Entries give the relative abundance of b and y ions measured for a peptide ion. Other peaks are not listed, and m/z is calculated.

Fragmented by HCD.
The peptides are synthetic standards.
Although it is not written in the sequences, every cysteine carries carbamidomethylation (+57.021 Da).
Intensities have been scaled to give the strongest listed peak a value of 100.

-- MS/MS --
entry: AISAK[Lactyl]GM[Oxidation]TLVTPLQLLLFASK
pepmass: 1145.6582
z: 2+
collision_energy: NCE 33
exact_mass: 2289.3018
M/Z	intensity	Ion
147.113	13	y1
185.128	27	b2
234.145	28	y2
272.160	43	b3
305.182	32	y3
343.198	20	b4
452.250	51	y4
543.314	19	b5
565.334	36	y5
600.335	10	b6
678.419	20	y6
747.371	7	b7
791.503	23	y7
806.953	4	b15++
848.418	11	b8
919.561	13	y8
961.502	8	b9
1032.645	5	y9
1060.571	11	b10
1129.698	100	y10
1161.618	8	b11
1230.746	84	y11
1329.814	59	y12
1442.898	26	y13
1543.946	22	y14
1748.003	19	y16

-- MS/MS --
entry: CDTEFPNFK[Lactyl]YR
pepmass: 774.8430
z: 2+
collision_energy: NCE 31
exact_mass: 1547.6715
M/Z	intensity	Ion
175.119	65	y1
338.182	12	y2
448.735	2	y6++
522.269	3	y7++
538.298	7	y3
637.314	2	y9++
685.367	7	y4
799.410	10	y5
896.462	100	y6
1043.531	27	y7
1172.573	10	y8
1273.621	13	y9
1388.648	1	y10

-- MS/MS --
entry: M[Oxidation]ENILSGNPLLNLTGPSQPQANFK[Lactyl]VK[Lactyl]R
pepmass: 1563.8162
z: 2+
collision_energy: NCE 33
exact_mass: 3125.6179
M/Z	intensity	Ion
175.119	16	y1
277.085	22	b2
375.235	25	y2
391.128	24	b3
474.303	10	y3
504.212	37	b4
617.296	8	b5
674.420	14	y4
821.488	14	y5
875.393	8	b8
935.531	15	y6
1006.568	19	y7
1021.555	6	y17++
1085.530	7	b10
1134.627	6	y8
1231.679	100	y9
1359.738	7	y10
1543.823	26	y12
1600.844	45	y13
1701.892	33	y14
1814.976	12	y15
1929.019	20	y16

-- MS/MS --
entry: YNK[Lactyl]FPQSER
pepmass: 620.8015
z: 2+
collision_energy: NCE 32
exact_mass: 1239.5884
M/Z	intensity	Ion
175.119	36	y1
278.114	10	b2
304.162	6	y2
308.656	8	y5++
313.153	4	b4++
382.190	1	y6++
391.194	9	y3
478.230	49	b3
482.248	2	y7++
519.252	4	y4
539.270	7	y8++
616.305	100	y5
625.298	3	b4
763.373	36	y6
963.489	24	y7
1077.532	4	y8

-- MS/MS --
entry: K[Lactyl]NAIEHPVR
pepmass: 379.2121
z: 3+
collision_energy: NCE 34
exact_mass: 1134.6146
M/Z	intensity	Ion
158.087	1	b2++
175.119	40	y1
186.124	8	y3++
254.653	19	y4++
274.187	11	y2
315.166	13	b2
319.174	4	y5++
371.240	100	y3
375.716	5	y6++
386.203	18	b3
411.235	5	y7++
468.257	1	y8++
499.287	3	b4
508.299	50	y4
637.342	45	y5
750.426	17	y6
821.463	4	y7

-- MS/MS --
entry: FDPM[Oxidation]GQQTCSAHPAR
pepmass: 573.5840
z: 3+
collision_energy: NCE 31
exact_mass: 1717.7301
M/Z	intensity	Ion
172.108	3	y3++
175.119	26	y1
240.638	19	y4++
246.156	5	y2
263.103	30	b2
276.156	3	y5++
319.672	6	y6++
343.209	100	y3
360.155	3	b3
399.687	1	y7++
480.268	37	y4
507.191	1	b4
551.305	16	y5
564.212	1	b5
606.781	5	y11++
638.337	28	y6
680.298	1	y12++
692.271	1	b6
921.377	1	b8
1212.554	1	y11

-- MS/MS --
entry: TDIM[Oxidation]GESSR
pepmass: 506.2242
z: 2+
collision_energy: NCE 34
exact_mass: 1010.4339
M/Z	intensity	Ion
175.119	36	y1
217.082	14	b2
455.700	26	y8++
477.201	100	b4

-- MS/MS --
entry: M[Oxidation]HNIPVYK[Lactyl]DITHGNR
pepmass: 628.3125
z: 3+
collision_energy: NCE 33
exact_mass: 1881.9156
M/Z	intensity	Ion
175.119	30	y1
242.125	20	y4++
285.102	46	b2
289.162	5	y2
292.649	15	y5++
305.144	6	b5++
346.183	43	y3
349.191	9	y6++
399.145	45	b3
406.704	3	y7++
483.242	48	y4
506.762	13	y8++
512.229	71	b4
536.268	2	b8++
584.290	73	y5
588.294	37	y9++
593.782	2	b9++
609.281	3	b5
637.828	9	y10++
686.354	100	y11++
697.374	39	y6
708.350	22	b6
742.896	16	y12++
799.918	5	y13++
812.401	87	y7
868.447	4	y14++
871.413	12	b7
1012.517	44	y8
1071.529	1	b8
1175.580	59	y9
1186.556	9	b9
1274.649	11	y10
1371.702	30	y11

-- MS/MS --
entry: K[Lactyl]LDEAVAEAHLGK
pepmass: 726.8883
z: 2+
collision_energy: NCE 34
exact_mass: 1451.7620
M/Z	intensity	Ion
147.113	62	y1
204.134	17	y2
314.207	39	b2
317.218	24	y3
429.234	48	b3
454.277	13	y4
525.314	26	y5
558.277	15	b4
629.314	16	b5
654.357	14	y6
725.394	39	y7
824.462	32	y8
895.500	21	y9
1024.542	28	y10
1139.569	100	y11
1252.653	62	y12

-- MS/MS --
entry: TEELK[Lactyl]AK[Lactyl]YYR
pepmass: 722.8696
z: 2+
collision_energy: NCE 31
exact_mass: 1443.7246
M/Z	intensity	Ion
175.119	26	y1
231.098	77	b2
338.182	16	y2
360.140	51	b3
473.224	8	b4
486.761	8	y6++
501.246	35	y3
543.303	4	y7++
554.282	4	b8++
607.824	2	y8++
672.346	1	y9++
673.340	2	b5
701.362	38	y4
744.377	2	b6
772.399	100	y5
944.494	1	b7
972.515	65	y6
1085.599	39	y7
1214.642	41	y8
1343.684	2	y9

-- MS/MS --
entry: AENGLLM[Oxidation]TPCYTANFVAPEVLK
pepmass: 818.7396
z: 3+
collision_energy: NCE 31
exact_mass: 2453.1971
M/Z	intensity	Ion
147.113	26	y1
201.087	34	b2
260.197	20	y2
293.184	4	y5++
315.130	2	b3
359.265	8	y3
372.151	15	b4
485.235	24	b5
488.308	3	y4
585.361	93	y5
598.320	6	b6
656.398	100	y6
745.355	32	b7
755.466	65	y7
846.403	27	b8
902.535	24	y8
1016.578	34	y9
1087.615	20	y10
1188.662	7	y11

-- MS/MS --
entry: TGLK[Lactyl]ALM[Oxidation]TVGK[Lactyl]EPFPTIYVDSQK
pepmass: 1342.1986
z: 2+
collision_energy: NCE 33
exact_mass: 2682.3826
M/Z	intensity	Ion
147.113	33	y1
362.203	39	y3
472.277	34	b4
477.230	54	y4
543.314	53	b5
656.398	31	b6
739.362	54	y6
1050.547	100	y9
1291.675	31	y22++
1294.668	100	y11
1423.710	35	y12
1680.848	64	y14